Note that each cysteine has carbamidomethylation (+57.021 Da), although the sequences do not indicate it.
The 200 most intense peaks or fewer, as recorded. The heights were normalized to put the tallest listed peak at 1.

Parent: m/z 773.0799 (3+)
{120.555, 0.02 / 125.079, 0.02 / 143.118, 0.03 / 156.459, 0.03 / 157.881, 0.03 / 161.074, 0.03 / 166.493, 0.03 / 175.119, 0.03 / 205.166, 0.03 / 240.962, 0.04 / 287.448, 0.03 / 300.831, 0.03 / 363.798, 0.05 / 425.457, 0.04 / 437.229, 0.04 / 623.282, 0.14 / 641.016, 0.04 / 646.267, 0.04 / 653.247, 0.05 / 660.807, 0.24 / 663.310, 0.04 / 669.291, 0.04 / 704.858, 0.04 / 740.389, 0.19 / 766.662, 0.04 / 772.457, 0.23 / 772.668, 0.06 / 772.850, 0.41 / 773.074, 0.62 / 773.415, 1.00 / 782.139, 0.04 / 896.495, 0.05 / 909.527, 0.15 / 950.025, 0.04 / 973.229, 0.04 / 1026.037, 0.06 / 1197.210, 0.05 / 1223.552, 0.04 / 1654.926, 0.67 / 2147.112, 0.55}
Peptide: VAPEEHPVLLTEAPLNPKANR plus a sodium ion in place of a proton (+21.982 Da), site not determined (toss-up, 40%); else none of these (toss-up, 60%)
Precursor neutral mass: 2316.218 Da
Peak identities: 143.12 (a2), 175.12 (y1), 663.31 (b6), 704.86 (b13^2), 896.50 (y16^2), 909.53 (y8), 1654.93 (y15), 2147.11 (y19)

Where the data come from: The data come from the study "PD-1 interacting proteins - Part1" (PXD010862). The sample was sourced from Mus musculus. Cleavage enzyme: trypsin. Acquired on Orbitrap Fusion Lumos. The peak lists were processed by MaxQuant, which moves fragments of known charge to their 1+ m/z.